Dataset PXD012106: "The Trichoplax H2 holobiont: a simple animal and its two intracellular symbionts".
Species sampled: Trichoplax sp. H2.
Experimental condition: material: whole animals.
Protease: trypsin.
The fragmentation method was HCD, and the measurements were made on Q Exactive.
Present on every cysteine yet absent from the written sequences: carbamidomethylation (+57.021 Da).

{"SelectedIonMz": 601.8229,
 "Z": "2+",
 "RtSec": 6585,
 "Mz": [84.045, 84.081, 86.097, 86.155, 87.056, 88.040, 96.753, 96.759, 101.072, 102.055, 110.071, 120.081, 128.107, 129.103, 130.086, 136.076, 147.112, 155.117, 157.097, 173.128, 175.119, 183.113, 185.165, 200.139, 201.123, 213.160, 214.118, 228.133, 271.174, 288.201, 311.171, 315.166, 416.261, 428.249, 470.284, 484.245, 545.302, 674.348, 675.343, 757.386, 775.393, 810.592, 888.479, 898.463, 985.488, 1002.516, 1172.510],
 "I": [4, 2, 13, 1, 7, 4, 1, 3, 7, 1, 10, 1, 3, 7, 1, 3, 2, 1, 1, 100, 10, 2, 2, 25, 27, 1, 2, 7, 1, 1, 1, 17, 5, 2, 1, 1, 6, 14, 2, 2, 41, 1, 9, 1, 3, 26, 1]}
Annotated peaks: 175.12 y1 | 288.20 y2 | 416.26 y3 | 545.30 y4 | 674.35 y5 | 775.39 y6 | 888.48 y7 | 1002.52 y8 | 201.12 b2 | 315.17 b3 | 428.25 b4 | 271.17 y2-NH3 | 757.39 y6-H2O | 985.49 y8-NH3 | 183.11 b2-H2O | 173.13 a2 | 200.14 internal-NL-CO | 214.12 internal-VN | 228.13 internal-NL | 84.05 imm. E-H2O | 86.10 imm. L/I | 87.06 imm. N | 101.07 imm. Q | 102.06 imm. E
Proposed sequence: TVNLTEEQIR
Estimated probability: 99%
Calculated mass: 1201.6303 Da; Explained intensity: 86%; Cleavages seen: 8 of 9; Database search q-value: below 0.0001; Protein: Serine/threonine-protein phosphatase (TRIADDRAFT_27087, B3RZ51); Residues: 25-34; Precursor neutral mass: 1201.631 Da